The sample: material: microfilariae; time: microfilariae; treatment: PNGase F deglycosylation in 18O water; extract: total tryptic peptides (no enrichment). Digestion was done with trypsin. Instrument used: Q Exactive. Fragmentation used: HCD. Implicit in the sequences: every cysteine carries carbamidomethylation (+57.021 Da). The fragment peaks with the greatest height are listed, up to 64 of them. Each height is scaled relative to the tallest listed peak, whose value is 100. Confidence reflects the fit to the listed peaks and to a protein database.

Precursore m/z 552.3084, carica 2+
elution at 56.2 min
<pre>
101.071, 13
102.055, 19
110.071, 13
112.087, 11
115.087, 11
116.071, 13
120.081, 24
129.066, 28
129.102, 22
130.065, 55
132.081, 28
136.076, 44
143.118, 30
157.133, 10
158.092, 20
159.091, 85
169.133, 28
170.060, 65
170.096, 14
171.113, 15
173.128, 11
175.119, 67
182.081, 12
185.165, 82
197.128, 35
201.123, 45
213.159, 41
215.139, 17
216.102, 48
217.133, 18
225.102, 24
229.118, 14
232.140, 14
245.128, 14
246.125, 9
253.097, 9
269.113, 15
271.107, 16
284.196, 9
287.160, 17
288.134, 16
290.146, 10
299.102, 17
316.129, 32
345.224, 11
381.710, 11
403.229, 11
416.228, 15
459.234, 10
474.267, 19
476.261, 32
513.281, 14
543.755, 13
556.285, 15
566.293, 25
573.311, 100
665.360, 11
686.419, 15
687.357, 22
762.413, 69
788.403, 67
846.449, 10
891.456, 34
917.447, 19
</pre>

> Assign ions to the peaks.
102.06 imm. E | 112.09 imm. R-NH3 | 136.08 imm. Y | 158.09 y(1)-NH3 | 175.12 y(1) | 185.17 a(2) | 213.16 b(2) | 290.15 y(2) | 381.71 y(6)++ | 403.23 y(3) | 566.29 y(4) | 665.36 y(5) | 762.41 y(6) | 891.46 y(7)

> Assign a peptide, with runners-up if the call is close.
IVEPVYIDR
Match confidence: 0.99
Not ruled out: none
Another precursor seems to contribute: WETNPPFGR/2 at m/z 552.27, with 232.14 y(2) | 316.13 b(2) | 476.26 y(4) | 573.31 y(5) | 687.36 y(6) | 788.40 y(7) | 917.45 y(8)